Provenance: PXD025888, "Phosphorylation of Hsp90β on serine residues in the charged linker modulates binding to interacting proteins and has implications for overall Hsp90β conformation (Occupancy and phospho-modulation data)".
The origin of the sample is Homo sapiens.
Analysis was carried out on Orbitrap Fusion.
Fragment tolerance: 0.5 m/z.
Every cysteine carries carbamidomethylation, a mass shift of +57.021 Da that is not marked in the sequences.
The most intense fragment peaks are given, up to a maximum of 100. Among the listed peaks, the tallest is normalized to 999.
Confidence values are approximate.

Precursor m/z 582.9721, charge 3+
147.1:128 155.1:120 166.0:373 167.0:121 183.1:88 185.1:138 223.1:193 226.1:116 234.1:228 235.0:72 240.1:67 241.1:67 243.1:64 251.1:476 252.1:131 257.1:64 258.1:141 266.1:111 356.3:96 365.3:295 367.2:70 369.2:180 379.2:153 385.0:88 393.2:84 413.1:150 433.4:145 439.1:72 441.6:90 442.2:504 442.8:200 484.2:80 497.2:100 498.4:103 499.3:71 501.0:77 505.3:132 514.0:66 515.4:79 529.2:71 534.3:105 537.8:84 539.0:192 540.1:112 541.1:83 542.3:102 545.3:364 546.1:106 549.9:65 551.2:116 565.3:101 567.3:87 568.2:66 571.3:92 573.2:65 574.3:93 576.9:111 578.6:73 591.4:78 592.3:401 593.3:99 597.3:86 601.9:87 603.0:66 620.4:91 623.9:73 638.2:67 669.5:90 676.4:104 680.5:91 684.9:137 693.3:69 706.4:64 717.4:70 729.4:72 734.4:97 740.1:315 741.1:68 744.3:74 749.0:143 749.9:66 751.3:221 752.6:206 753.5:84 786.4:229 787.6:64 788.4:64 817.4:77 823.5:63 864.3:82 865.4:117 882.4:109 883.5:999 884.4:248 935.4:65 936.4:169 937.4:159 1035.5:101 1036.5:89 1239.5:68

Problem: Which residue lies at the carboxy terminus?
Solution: R (arginine).

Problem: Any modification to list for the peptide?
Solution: Yes. The peptide carries the following: a heavy SILAC label on K13 and a heavy SILAC label on R16.

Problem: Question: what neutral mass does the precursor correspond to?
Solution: Mass (neutral) 1745.894 Da, computed as (m/z − 1.00728) × 3.

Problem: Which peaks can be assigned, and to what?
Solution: 185.1 y1, 223.1 a2, 251.1 b2, 365.3 y6++, 369.2 y3, 379.2 b3, 442.2 y8++, 505.3 y4, 534.3 y10++, 545.3 y15+++, 565.3 b5, 574.3 y5-H2O, 576.9 precursor-H2O+++, 592.3 y5, 593.3 y5 isotope, 620.4 y12++, 684.9 y13++, 729.4 y6, 749.0 y14++, 751.3 b7, 786.4 y7, 817.4 y15++, 864.3 b8, 865.4 y8-H2O, 883.5 y8, 884.4 y8 isotope, 1239.5 y12

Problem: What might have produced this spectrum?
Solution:
1. IHQEGDALPGHSK[Label:13C(6)15N(2)]PSR[Label:13C(6)15N(4)]	0.99

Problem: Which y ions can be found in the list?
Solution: y1, y3, y4, y5, y6, y7, y8, y10, y12, y13, y14 and y15.